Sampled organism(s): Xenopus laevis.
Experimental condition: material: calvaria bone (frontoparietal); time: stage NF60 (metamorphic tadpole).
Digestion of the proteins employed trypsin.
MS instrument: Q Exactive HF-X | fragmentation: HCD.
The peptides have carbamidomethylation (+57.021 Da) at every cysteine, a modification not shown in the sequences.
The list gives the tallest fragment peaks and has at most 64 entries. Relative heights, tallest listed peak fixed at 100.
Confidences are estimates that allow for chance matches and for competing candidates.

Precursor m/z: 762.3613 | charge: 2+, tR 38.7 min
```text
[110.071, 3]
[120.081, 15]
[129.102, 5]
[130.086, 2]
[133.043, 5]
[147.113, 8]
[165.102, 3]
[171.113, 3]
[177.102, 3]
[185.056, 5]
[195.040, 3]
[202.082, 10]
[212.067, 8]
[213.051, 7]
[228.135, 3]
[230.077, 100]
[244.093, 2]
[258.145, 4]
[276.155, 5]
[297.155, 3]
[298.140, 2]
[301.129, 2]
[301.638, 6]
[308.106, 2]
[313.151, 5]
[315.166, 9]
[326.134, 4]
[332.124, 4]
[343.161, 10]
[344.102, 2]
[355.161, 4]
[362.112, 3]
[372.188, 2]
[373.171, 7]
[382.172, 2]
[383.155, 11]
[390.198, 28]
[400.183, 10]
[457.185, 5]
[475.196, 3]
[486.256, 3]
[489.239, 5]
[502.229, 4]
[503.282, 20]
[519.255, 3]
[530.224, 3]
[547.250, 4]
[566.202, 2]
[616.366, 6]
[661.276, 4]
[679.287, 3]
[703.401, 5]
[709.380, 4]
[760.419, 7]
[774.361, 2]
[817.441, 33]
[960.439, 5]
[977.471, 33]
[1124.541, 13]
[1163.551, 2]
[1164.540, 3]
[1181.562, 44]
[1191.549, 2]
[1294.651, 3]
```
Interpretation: DNIGFCGGSIINEK
Confidence: near certain, 99%
Other possibilities: none in contention
Monoisotopic mass: 1522.7086 Da
Intensity explained: 86%
Bonds covered: 12 of 13
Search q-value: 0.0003
Observed mass: 1522.708 Da
Identified fragments: y1 147.113; y2 276.155; y3 390.198; y4 503.282; y5 616.366; y6 703.401; y7 760.419; y8 817.441; y9 977.471; y9^2 489.239; y10 1124.541; y11 1181.562; y12 1294.651; b2 230.077; b3 343.161; b4 400.183; b5 547.250; y1-H2O 129.102; y1-NH3 130.086; y2-H2O 258.145; y3-H2O 372.188; y3-NH3 373.171; y4-NH3 486.256; y9-NH3 960.439; y11-H2O 1163.551; y11-NH3 1164.540; b2-H2O 212.067; b2-NH3 213.051; b3-NH3 326.134; b4-H2O 382.172; b4-NH3 383.155; b5-NH3 530.224; a2 202.082; a3 315.166; a5 519.255; internal IG 171.113; internal NI 228.135; internal NE 244.093; internal FC 308.106; internal CGGS 362.112; immonium F 120.081; immonium C(cam) 133.043